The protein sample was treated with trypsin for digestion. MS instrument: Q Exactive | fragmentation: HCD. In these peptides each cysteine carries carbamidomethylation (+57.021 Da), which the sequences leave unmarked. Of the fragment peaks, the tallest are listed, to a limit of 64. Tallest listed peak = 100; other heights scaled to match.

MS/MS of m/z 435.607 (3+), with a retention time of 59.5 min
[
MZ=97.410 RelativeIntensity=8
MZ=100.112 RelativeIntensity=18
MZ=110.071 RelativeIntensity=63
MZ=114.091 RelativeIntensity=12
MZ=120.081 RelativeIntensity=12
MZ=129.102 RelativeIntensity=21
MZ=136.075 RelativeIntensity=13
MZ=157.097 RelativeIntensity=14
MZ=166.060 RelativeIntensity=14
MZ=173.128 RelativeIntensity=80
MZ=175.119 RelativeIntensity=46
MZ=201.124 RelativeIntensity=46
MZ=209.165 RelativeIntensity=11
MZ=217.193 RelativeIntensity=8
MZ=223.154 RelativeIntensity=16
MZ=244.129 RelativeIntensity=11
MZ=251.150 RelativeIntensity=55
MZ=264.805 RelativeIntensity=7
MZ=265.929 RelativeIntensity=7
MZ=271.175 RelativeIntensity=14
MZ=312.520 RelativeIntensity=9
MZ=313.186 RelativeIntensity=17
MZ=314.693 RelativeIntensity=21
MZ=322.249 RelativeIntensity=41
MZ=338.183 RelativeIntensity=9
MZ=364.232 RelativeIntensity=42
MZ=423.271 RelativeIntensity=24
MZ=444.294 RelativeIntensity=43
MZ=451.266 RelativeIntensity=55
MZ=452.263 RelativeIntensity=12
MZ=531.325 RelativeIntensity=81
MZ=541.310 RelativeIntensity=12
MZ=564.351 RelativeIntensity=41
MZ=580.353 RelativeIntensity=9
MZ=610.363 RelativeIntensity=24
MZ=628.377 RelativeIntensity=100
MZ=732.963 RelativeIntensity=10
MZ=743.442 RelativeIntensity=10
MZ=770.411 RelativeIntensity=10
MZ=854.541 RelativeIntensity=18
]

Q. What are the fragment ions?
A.
175.12,y1 +R
444.29,y4 +GVL
531.33,y5 +S
628.38,y6 +P
314.69,y6^2+
854.54,y8 +LI
201.12,b2 +TV
451.27,b4 +LH
564.35,b5 +L
271.18,y2-NH3
610.36,y6-H2O
173.13,a2
423.27,a4
129.10,int(GV-CO)
157.10,int(GV)
223.15,int(LH-CO)
244.13,int(SGV)
251.15,int(LH)
364.23,int(LHL)
110.07,H immonium

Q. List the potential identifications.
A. TVLHLIPSGVLR [99%]

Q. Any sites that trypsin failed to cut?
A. None.

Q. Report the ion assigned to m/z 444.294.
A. The annotation at m/z 444.294 is y4, which stands for the last 4 residues (GVLR), charge 1+.